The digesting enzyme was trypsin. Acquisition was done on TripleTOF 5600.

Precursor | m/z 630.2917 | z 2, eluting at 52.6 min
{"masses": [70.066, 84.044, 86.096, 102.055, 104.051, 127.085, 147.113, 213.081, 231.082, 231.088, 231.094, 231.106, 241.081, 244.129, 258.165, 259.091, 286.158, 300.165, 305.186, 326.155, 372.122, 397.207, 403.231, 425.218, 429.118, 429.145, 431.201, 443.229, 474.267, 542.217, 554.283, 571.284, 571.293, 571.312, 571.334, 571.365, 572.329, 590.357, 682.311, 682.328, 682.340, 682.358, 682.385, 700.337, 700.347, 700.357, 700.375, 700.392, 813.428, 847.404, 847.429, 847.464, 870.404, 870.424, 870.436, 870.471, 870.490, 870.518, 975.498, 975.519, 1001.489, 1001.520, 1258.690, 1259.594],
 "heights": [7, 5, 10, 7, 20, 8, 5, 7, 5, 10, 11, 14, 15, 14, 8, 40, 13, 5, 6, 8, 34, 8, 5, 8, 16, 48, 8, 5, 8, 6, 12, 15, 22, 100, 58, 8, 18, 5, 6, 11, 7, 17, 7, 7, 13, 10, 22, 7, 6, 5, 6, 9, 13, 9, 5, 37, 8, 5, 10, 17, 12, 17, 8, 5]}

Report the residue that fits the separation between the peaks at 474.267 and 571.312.
The residue mass of proline (P) is 97.053, which matches the gap of 97.045.

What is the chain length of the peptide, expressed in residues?
12 amino acid residues.

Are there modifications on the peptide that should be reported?
No modification to report.

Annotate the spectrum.
immonium P: 70.066
immonium E-H2O: 84.044
immonium L/I: 86.096
a1: 102.055
immonium M: 104.051
y1: 147.113
a2: 231.094
b2-H2O: 241.081
b2: 259.091
y6²⁺: 286.158
b3-H2O: 372.122
internal GLEP: 397.207
b4-H2O: 429.145
y5: 474.267
b5-H2O: 542.217
y6-NH3: 554.283
y6: 571.312
y7-H2O: 682.358
y7: 700.357
y8: 813.428
y9: 870.471
y10: 1001.520
precursor: 1259.594

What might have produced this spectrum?
EEMGLEPGNGVK
Probability: 0.99

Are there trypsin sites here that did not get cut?
None present.

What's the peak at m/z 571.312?
m/z 571.312 is assigned as y6, that is, the last 6 residues (PGNGVK), charge 1+.